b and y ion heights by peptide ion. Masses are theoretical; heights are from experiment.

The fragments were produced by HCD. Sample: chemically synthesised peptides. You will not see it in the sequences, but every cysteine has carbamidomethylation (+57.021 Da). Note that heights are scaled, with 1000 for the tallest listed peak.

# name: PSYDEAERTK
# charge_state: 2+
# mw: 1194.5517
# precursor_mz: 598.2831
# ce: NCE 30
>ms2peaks
1098.5062 1000 y9, 1011.4742 910 y8, 848.4108 740 y7, 185.0921 690 b2, 549.7567 630 y9++, 733.3839 580 y6, 604.3413 420 y5, 463.1823 400 b4,
506.2407 400 y8++, 404.2616 210 y3, 533.3042 150 y4, 348.1554 110 b3, 525.2303 110 b9++, 592.2249 110 b5, 248.1605 60 y2, 474.7065 60 b8++,
147.1128 50 y1, 792.3046 50 b7, 948.4058 50 b8, 1049.4534 50 b9, 424.7090 40 y7++, 367.1956 30 y6++, 663.2620 30 b6
//

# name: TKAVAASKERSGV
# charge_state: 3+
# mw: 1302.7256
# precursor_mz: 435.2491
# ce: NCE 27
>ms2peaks
537.7988 1000 y11++, 452.7460 140 y9++, 601.8462 110 y12++, 502.2802 90 y10++, 547.2834 90 y5, 230.1499 80 b2, 381.7089 50 y7++, 904.4847 50 y9,
762.4105 40 y7, 301.1870 30 b3, 417.2274 30 y8++, 675.3784 30 y6, 338.1928 20 y6++, 418.2408 20 y4, 833.4476 20 y8
//

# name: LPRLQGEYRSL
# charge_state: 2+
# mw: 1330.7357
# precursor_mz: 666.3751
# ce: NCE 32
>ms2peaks
609.8331 1000 y10++, 538.2984 340 y4, 794.4519 300 b7, 557.3118 190 b9++, 965.5051 140 y8, 561.3067 100 y9++, 852.4210 90 y7, 367.2452 70 b3,
724.3624 70 y6, 219.1339 50 y2, 600.8278 50 b10++, 608.3879 50 b5, 957.5153 50 b8, 132.1019 20 y1, 375.2350 20 y3
//

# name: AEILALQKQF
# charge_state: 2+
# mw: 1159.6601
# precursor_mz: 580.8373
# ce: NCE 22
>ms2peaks
498.2922 1000 b5, 734.4196 880 y6, 314.1711 860 b3, 847.5036 650 y7, 201.0870 600 b2, 663.3824 580 y5, 995.5884 440 b9, 166.0863 410 y1,
427.2551 400 b4, 550.2984 350 y4, 611.3763 320 b6, 422.2398 270 y3, 480.7975 260 y8++, 960.5877 250 y8, 867.5298 240 b8, 739.4349 230 b7,
294.1448 180 y2, 434.2686 100 b8++, 424.2554 30 y7++, 545.3188 10 y9++
//

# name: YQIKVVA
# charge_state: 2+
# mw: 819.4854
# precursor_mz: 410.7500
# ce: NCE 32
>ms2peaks
292.1292 1000 b2, 632.3766 500 b5, 416.2867 340 y4, 529.3708 310 y5, 405.2133 240 b3, 189.1234 210 y2, 533.3082 80 b4, 657.4294 80 y6,
731.4450 70 b6, 288.1918 60 y3, 316.6920 60 b5++
//

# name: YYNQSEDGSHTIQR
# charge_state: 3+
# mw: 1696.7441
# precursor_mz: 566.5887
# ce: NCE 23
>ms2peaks
686.3160 1000 y12++, 565.2653 230 y10++, 767.8477 180 y13++, 327.1339 160 b2, 629.2946 110 y11++, 399.7145 50 y7++, 441.1768 30 b3, 457.2279 30 y8++,
521.7493 30 y9++, 569.2354 30 b4, 517.3093 10 y4, 1129.5232 10 y10
//